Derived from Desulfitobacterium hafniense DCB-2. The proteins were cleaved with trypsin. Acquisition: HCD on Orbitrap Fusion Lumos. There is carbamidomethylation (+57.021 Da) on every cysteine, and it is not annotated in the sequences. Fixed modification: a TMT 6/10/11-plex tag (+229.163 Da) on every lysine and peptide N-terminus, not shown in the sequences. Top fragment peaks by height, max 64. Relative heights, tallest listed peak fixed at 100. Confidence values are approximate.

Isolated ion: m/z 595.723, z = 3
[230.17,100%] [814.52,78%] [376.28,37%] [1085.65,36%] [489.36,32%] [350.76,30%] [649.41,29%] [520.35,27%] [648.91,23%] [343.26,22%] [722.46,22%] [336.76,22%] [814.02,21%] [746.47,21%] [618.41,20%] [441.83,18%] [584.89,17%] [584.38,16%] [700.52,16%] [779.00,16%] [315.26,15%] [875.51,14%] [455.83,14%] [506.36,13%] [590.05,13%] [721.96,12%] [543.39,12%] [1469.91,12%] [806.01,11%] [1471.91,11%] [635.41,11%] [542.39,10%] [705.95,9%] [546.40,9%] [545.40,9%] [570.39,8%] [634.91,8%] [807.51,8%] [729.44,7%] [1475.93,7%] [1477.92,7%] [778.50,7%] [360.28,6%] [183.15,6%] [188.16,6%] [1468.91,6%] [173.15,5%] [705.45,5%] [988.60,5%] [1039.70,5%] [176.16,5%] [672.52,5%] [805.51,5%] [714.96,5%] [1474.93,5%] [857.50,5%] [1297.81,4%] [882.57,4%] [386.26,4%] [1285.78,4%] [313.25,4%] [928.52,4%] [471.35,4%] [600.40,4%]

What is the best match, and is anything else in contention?
LKPLEQELK
Estimated confidence: confident
Other possibilities: none

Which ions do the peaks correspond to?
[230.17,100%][tag ion] [814.52,78%][?] [376.28,37%][y1] [1085.65,36%][y7] [489.36,32%][y2] [350.76,30%][b2^2] [649.41,29%][b7^2 iso1] [520.35,27%][b5^2] [648.91,23%][b7^2] [343.26,22%][b1] [722.46,22%][?] [336.76,22%][?] [814.02,21%][?] [746.47,21%][y4] [618.41,20%][y3] [441.83,18%][?] [584.89,17%][b6^2 iso1] [584.38,16%][b6^2] [700.52,16%][b2] [779.00,16%][?] [315.26,15%][a1] [875.51,14%][y5] [455.83,14%][b4^2] [506.36,13%][?] [590.05,13%][precursor-NH3^3] [721.96,12%][y8^2] [543.39,12%][?] [1469.91,12%][?] [806.01,11%][?] [1471.91,11%][?] [635.41,11%][?] [542.39,10%][?] [705.95,9%][b8^2 iso1] [546.40,9%][?] [545.40,9%][?] [570.39,8%][?] [634.91,8%][?] [807.51,8%][?] [729.44,7%][y4-NH3] [1475.93,7%][?] [1477.92,7%][?] [778.50,7%][?] [360.28,6%][?] [183.15,6%][?] [188.16,6%][?] [1468.91,6%][?] [173.15,5%][?] [705.45,5%][b8^2] [988.60,5%][y6] [1039.70,5%][b5] [176.16,5%][?] [672.52,5%][a2] [805.51,5%][?] [714.96,5%][?] [1474.93,5%][?] [857.50,5%][y5-H2O] [1297.81,4%][?] [882.57,4%][?] [386.26,4%][?] [1285.78,4%][?] [313.25,4%][?] [928.52,4%][?] [471.35,4%][y2-H2O] [600.40,4%][y3-H2O]

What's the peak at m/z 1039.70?
At m/z 1039.70: b5, corresponding to the first 5 residues (LKPLE), charge 1+.

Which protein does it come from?
Uncharacterized protein (Dhaf_1738, B8FPX0), residues 38 to 46.

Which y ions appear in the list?
y1, y2, y3, y4, y5, y6, y7 and y8.